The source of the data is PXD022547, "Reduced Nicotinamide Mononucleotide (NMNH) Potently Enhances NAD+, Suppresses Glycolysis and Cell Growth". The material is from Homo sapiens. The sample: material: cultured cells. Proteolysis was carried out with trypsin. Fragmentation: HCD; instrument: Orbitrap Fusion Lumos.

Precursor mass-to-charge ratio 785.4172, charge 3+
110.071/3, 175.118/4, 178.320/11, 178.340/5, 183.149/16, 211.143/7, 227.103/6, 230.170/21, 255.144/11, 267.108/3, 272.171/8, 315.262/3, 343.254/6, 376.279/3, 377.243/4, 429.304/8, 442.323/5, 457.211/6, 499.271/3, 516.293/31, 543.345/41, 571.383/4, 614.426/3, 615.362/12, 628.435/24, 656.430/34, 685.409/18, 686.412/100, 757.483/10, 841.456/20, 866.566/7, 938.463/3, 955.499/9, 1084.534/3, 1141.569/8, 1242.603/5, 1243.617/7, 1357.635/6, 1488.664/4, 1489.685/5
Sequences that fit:
- K[+229.1629]ANIPIMDTGENPEVPFPR (prob. 80%)
- [+229.1629]-KANIPIMDTGENPEVPFPR (prob. 20%)
Source protein: V-type proton ATPase 116 kDa subunit a 1 (ATP6V0A1, Q93050)
Fragment assignments for the first candidate: 175.118 (y1), 183.149 (internal IP-CO), 211.143 (internal IP), 227.103 (internal PE), 230.170 (whole tag), 255.144 (y2-NH3), 272.171 (y2), 377.243 (b5++), 429.304 (b2), 457.211 (internal PIMD), 499.271 (y4-NH3), 516.293 (y4), 543.345 (b3), 615.362 (y5), 628.435 (a4), 656.430 (b4), 841.456 (y7), 866.566 (b6), 938.463 (y8-NH3), 955.499 (y8), 1084.534 (y9), 1141.569 (y10), 1242.603 (y11), 1243.617 (y11 13C), 1357.635 (y12), 1488.664 (y13)